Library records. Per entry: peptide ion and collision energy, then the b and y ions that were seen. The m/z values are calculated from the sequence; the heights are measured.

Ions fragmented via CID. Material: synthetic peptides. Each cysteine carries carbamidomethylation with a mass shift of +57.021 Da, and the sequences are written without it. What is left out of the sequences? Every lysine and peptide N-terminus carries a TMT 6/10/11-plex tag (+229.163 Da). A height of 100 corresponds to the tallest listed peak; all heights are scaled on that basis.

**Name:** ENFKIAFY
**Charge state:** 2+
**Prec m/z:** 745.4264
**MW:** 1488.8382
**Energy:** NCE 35
m/z          Relative     label
329.150      2            y2
359.213      9            b1
400.187      1            y3
473.256      6            b2
489.295      39           b4++
545.837      72           b5++
581.355      100          b6++
620.324      6            b3
654.889      87           b7++
870.529      8            y5
977.582      4            b4
1017.597     6            y6
1090.666     3            b5
1131.640     13           y7
1161.703     3            b6
$$$$

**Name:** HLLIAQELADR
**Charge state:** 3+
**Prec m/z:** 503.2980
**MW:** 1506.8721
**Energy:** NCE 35
m/z          Relative     label
175.119      5            y1
237.637      1            y4++
240.660      3            b2++
290.146      13           y2
297.202      33           b3++
353.744      100          b4++
361.183      45           y3
366.188      17           y6++
367.229      8            b1
389.263      80           b5++
401.706      36           y7++
453.292      94           b6++
458.248      29           y8++
474.267      58           y4
480.313      18           b2
517.813      69           b7++
571.332      3            y10++
574.355      55           b8++
593.397      61           b3
603.310      61           y5
609.874      19           b9++
667.388      17           b10++
706.481      37           b4
731.368      43           y6
777.518      17           b5
802.405      37           y7
905.577      3            b6
915.489      13           y8
$$$$

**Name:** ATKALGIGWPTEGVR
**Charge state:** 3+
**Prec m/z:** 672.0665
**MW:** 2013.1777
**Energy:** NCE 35
m/z          Relative     label
230.629      27           y4++
301.207      9            b1
329.680      5            y6++
331.209      30           y3
380.260      20           b3++
402.255      25           b2
415.779      46           b4++
422.719      2            y7++
451.230      2            y8++
460.251      11           y4
472.321      64           b5++
500.831      95           b6++
507.772      4            y9++
536.283      4            y10++
557.373      100          b7++
561.299      7            y5
585.884      96           b8++
592.825      80           y11++
628.343      12           y12++
658.352      73           y6
678.924      36           b9++
727.450      9            b10++
759.513      4            b3
777.974      16           b11++
806.972      12           y13++
830.550      21           b4
842.495      48           b12++
844.431      20           y7
857.496      20           y14++
871.006      23           b13++
901.453      54           y8
920.540      38           b14++
943.634      11           b5
1000.656     7            b6
1014.537     9            y9
1071.558     34           y10
1113.740     9            b7
1170.761     7            b8
1184.642     14           y11
1255.679     4            y12
1356.840     11           b9
$$$$